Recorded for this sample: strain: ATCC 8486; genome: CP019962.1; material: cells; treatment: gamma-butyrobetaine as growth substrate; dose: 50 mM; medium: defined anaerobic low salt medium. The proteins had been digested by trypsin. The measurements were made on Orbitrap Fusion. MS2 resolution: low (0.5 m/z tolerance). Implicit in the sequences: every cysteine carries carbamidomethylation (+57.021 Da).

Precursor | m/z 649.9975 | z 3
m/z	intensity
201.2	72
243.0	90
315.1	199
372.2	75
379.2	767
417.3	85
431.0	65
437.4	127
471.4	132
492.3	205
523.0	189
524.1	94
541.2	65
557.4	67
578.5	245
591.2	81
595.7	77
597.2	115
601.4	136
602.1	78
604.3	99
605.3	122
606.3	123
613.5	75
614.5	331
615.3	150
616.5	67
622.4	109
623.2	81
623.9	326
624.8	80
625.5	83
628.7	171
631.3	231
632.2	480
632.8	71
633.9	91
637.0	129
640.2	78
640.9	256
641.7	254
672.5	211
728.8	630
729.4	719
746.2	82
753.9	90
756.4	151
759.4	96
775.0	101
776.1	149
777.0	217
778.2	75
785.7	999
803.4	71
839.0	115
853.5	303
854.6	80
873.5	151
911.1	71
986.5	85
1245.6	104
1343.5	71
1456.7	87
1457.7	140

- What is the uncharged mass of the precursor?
  Multiplying (m/z − 1.00728) by 3 gives a neutral mass of 1946.971 Da.

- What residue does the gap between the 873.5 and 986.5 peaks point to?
  Here the gap is 113.0, a match for leucine or isoleucine (L/I) with its residue mass of 113.1.

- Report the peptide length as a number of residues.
  17 residues long.

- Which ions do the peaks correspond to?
  b2 at 243.0, y3 at 379.2, y7++ at 417.3, b8++ at 437.4, y4 at 492.3, y5 at 605.3, a6 at 631.3, b12++ at 672.5, b13++ at 728.8, b7-H2O at 756.4, b14++ at 785.7, y15++ at 853.5, b8 at 873.5, b9 at 986.5, b12 at 1343.5, b13 at 1456.7

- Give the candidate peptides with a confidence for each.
    LEMDLGDVIEEVILGM[+15.9949]R, probability 0.99